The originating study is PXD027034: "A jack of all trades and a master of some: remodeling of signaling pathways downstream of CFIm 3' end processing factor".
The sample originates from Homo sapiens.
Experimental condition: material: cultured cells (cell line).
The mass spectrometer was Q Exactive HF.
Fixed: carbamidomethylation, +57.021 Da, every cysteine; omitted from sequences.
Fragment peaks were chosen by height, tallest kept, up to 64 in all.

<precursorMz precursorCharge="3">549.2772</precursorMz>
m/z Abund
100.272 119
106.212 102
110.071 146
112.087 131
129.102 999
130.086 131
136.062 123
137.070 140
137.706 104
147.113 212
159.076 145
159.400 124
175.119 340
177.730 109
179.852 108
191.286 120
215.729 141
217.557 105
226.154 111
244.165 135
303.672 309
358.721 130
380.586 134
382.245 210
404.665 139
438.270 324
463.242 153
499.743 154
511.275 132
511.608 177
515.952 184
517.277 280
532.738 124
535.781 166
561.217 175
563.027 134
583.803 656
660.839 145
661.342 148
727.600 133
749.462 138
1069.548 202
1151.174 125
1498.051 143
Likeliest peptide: unassigned
Observed mass: 1644.810 Da